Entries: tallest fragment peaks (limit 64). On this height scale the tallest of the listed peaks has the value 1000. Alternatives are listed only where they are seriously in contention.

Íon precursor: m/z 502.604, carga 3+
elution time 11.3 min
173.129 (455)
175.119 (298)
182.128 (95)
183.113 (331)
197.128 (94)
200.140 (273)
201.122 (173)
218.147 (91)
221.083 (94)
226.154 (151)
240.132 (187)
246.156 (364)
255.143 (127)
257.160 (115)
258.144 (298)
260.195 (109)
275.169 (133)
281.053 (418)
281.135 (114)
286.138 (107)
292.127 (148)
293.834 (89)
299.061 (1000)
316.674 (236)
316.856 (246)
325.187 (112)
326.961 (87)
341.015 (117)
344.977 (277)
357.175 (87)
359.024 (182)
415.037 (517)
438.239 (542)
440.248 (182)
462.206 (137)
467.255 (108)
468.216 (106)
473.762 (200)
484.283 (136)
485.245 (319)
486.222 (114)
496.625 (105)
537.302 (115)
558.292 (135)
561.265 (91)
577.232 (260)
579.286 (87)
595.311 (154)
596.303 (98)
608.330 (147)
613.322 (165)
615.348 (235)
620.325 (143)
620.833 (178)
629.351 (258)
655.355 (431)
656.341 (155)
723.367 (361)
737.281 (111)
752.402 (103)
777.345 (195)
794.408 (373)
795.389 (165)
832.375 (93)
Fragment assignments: y2 at 275.169, y3 at 438.239, y4 at 537.302, y5 at 608.330, y6 at 723.367, y7 at 794.408, b2 at 258.144, b5 at 613.322, b9++ at 485.245, y2-H2O at 257.160, b2-H2O at 240.132, b4-H2O at 467.255, b5-H2O at 595.311, b5-NH3 at 596.303, int VAN[Deamidated] at 286.138, int VAN[Deamidated]A at 357.175, int KLNQ at 484.283
Shortlist:
1) EKLNQVAN[Deamidated]AVYQK [secure, 99%]
PTMs: deamidation on N8
Chemical formula: C66H108N18O22
Calculated monoisotopic mass: 1504.7886 Da
Bond coverage: 8 of 12
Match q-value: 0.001
Order taken from the database: E1-K2, L3-Q5, Q12-K13

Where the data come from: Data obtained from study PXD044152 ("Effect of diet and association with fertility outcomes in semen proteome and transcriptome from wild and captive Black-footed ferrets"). Sample organism: Mustela nigripes. Recorded for this sample: material: semen (pooled by diet group); method: C18 nanoLC 60 min, Orbitrap Exploris 480, data-dependent acquisition. Cleaved with trypsin.